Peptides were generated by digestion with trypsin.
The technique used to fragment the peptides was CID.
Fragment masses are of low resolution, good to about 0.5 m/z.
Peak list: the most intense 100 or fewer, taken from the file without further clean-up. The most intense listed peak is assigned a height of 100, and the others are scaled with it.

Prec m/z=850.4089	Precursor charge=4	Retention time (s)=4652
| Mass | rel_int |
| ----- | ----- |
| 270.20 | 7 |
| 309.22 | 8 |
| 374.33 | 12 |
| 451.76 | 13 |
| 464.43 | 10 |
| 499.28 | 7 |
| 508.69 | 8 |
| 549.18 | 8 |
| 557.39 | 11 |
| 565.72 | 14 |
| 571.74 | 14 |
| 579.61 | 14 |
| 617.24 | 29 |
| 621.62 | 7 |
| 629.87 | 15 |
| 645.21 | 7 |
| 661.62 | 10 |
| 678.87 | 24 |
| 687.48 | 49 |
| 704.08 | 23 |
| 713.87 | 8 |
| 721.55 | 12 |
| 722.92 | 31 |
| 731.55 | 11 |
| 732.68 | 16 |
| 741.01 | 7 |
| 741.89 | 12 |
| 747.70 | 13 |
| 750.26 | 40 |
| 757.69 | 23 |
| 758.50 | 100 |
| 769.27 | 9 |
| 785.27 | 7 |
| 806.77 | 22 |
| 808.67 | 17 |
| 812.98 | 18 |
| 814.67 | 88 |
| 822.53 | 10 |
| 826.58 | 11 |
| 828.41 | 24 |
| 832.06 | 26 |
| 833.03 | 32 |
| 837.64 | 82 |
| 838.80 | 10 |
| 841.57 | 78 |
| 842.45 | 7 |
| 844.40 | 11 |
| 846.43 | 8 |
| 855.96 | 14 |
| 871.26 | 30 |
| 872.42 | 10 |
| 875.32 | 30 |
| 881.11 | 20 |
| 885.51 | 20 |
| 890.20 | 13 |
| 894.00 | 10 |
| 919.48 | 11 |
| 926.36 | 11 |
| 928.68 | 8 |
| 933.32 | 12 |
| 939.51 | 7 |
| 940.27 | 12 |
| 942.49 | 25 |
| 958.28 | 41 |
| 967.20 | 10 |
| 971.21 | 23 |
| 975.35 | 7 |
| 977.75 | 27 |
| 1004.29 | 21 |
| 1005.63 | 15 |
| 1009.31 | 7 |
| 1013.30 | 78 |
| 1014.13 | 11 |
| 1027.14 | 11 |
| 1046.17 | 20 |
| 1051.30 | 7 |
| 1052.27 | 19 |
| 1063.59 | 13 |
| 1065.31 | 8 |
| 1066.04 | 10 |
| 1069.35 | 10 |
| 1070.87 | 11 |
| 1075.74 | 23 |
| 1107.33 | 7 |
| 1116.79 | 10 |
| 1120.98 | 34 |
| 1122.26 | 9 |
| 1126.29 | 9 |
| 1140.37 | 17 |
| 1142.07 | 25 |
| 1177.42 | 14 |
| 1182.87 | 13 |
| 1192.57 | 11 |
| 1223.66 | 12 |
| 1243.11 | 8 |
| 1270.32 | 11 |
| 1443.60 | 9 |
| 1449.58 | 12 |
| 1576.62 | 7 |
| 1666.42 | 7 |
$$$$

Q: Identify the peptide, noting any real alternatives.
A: SDEAELLLSSIYQYASLAADQDLGNNENQAR - 99%

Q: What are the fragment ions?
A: y14^2 or b7 (758.50) | y15^2 (814.67) | b19^2 (1013.30) | y12^2 (687.48) | b9 (958.28) | y20^2 (1120.98) | y13^2 (722.92) | b8 (871.26) | y5 (617.24) | b18^2 (977.75) | b17^2 (942.49) | y11^2 (629.87) | y10^2 (565.72) | y21^2 (1177.42) | y8^2 (451.76) | b13 (1449.58) | b9-H2O (940.27) | b20^2 (1070.87) | b22^2 (1192.57) | b8 isotope (872.42) | y17^2 (894.00) | y5^2 (309.22) | b6 (645.21) | y18^2 (975.35)

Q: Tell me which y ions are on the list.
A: y5, y8, y10, y11, y12, y13, y15, y17, y18, y20 and y21.

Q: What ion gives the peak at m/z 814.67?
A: At m/z 814.67: y15^2, corresponding to the last 15 residues (LAADQDLGNNENQAR), charge 2+.

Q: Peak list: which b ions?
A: b6, b8, b9, b13, b17, b18, b19, b20 and b22.